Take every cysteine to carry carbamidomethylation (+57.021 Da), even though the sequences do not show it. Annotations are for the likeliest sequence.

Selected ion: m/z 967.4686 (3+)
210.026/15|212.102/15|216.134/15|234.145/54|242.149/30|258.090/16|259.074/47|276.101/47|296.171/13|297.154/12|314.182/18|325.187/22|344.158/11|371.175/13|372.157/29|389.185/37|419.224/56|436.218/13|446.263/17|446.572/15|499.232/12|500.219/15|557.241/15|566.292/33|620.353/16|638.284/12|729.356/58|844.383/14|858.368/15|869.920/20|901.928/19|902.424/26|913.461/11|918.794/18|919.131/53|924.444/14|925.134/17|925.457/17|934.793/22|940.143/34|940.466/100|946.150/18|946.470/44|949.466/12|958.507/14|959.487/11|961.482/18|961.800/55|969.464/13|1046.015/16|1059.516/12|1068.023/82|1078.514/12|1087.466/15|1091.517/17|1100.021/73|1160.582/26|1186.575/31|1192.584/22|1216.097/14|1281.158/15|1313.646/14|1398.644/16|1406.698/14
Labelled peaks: 1068.023 (y(19)-CH4SO^2); 1100.021 (y(19)^2); 729.356 (y(6)); 419.224 (y(4)); 961.800 (precursor-NH3^3); 234.145 (y(2)); 259.074 (b(2)-NH3); 276.101 (b(2)); 389.185 (b(3)); 566.292 (y(5)); 1186.575 (y(10)); 242.149 (int. LQ); 372.157 (b(3)-NH3); 902.424 (y(15)^2+i); 1160.582 (y(21)-CH4SO^2); 325.187 (b(3)-CH4SO); 1192.584 (y(21)^2); 869.920 (y(15)-CH4SO^2); 901.928 (y(15)^2); 314.182 (int. QGK); 1091.517 (y(19)-NH3^2); 1398.644 (y(12)); 258.090 (b(2)-H2O); 557.241 (b(5)-NH3); 212.102 (b(2)-CH4SO); 500.219 (b(4)-NH3); 216.134 (y(2)-H2O); 844.383 (y(7)); 371.175 (b(3)-H2O); 499.232 (b(4)-H2O)
Peptide: QM(+15.99)LQGKPLADTM(+15.99)RPDTLQDYFGQSK (secure)
Modifications: oxidation on M2 and oxidation on M12
Chemical formula: C124H198N34O42S2
Precursor mass error: -0.2 ppm
Share of listed intensity explained: 58%
Bonds covered: 12 of 24
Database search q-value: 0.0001
Protein: ATPase WRNIP1 (WRNIP1, Q96S55)
Protein positions: 220-244
Observed mass: 2899.384 Da

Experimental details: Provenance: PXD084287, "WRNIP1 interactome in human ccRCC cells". Biological source: Homo sapiens. The sample: strain: 786-O; material: cell lysate immunoprecipitate; health: clear cell renal cell carcinoma; treatment: MG132; time: 6 h; extract: anti-WRNIP1 immunoprecipitation. The enzyme used for digestion was trypsin. Instrument and fragmentation method: Q Exactive HF, HCD.